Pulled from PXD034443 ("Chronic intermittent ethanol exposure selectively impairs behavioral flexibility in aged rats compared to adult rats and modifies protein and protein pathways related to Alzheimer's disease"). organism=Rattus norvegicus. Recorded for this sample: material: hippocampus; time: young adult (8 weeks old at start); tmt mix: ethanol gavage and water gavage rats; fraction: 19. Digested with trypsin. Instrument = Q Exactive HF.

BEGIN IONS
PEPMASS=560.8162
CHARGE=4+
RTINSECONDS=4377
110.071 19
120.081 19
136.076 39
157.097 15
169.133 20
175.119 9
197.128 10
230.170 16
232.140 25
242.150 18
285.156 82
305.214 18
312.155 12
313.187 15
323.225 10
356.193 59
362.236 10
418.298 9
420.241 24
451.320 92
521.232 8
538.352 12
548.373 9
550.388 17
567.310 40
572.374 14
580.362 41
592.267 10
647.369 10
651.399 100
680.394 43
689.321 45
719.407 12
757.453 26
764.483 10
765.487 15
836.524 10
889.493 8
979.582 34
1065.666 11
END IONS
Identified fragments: 136.076: Imm-Y; 305.214: whole tag; 362.236: b1+; 451.320: y1+; 550.388: y2+; 757.453: b5+
Best hit: (tmtpro)-GQAPVIDGELYNEVK(tmtpro)
How sure: 90%
Formula: C88[13C]14H164N20[15N]4O31; Calculated monoisotopic mass: 2239.2345 Da; Error: +0.5 ppm; Share of listed intensity explained: 20%; Bonds covered: 4 of 14; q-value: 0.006; From protein: Nuclear migration protein nudC (Nudc, Q63525); Location: 214-228; Protein's organism: Rattus norvegicus; Stretches of unproven order: Q2-V5, I6-E13